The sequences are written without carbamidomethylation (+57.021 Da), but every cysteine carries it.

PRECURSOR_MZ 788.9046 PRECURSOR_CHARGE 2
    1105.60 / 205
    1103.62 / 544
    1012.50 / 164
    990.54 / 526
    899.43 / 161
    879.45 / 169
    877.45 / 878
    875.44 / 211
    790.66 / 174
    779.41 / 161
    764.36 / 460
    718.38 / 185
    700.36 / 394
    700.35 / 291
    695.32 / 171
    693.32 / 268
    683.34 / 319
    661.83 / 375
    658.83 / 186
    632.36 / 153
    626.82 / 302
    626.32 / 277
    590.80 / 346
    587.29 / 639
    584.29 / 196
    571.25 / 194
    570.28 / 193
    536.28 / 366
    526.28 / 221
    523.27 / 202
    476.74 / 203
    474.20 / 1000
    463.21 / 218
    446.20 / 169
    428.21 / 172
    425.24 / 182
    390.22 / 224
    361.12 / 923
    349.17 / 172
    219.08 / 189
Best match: DMNILINNLFQNK
Certainty: 0.90
Mods: none
Calculated monoisotopic mass: 1575.8079 Da
Mass error: -8.4 ppm
Bonds covered: 5 of 12
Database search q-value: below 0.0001
What each peak is:
a2: 219.08
b3: 361.12
a4: 446.20
b4: 474.20
y4: 536.28
b5: 587.29
b6-NH3: 683.34
b6: 700.36
y7: 877.45
y8: 990.54
y9: 1103.62

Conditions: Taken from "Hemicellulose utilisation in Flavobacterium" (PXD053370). Species sampled: Flavobacterium sp. F52. Recorded for this sample: strain: DSM2064 (UW101); material: whole cells; medium: minimal A medium with xyloglucan. Proteins were cut into peptides with trypsin. Note that the instrument was Orbitrap Fusion.